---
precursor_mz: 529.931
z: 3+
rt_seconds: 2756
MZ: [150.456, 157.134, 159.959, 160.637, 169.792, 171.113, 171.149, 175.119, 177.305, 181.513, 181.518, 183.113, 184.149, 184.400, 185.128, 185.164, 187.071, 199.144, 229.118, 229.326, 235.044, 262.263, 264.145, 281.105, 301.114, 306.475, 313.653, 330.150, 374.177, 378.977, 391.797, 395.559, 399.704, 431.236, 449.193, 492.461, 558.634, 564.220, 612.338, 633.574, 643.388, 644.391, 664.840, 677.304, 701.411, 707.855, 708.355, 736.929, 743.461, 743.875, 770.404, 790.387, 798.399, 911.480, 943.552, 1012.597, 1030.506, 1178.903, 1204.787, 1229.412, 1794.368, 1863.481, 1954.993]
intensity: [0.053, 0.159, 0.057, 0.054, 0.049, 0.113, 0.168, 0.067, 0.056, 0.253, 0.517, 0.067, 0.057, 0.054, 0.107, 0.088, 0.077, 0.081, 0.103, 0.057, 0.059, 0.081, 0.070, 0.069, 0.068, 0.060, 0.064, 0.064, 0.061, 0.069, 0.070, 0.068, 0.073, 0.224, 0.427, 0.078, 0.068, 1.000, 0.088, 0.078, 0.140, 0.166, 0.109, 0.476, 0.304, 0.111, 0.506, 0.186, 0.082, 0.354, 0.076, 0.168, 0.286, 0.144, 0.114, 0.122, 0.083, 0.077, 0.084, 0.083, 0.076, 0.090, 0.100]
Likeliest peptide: VVEGLNGELLDGC[+57.0215]GR
Posterior probability: 0.99
Molecular formula: C65H110N20O24S
Monoisotopic mass: 1586.7723 Da
Share of listed intensity explained: 35%
Bond coverage: 7 of 14
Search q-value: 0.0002
Protein's organism: Chlamydomonas reinhardtii
Precursor neutral mass: 1586.771 Da
Order not shown by the fragments: E3-N6, G7-E8, G12-G14
Explained peaks: 171.149 (a2) | 175.119 (y1) | 199.144 (b2) | 301.114 (int. NGE) | 330.150 (y6-H2O++) | 449.193 (y4) | 564.220 (y5) | 612.338 (b6) | 677.304 (y6) | 770.404 (a8) | 790.387 (y7) | 798.399 (b8) | 911.480 (b9)

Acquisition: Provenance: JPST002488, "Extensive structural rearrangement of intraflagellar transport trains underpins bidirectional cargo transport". Taxonomy: Chlamydomonas reinhardtii. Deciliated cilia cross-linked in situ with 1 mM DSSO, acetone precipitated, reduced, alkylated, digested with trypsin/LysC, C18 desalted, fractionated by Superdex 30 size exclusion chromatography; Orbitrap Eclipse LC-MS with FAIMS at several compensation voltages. Experimental condition: strain: CC-4422 (dhc1b-3, mt+); genotype: dhc1b-3 temperature-sensitive dynein-2 heavy chain mutant; material: cilia; treatment: 34 °C for 10 hours, in situ DSSO cross-linking; medium: Tris-acetate-phosphate (TAP); extract: DSSO cross-linked peptides, size exclusion chromatography fraction; fraction: SEC C4. Digestion: trypsin. Measured on Orbitrap Eclipse.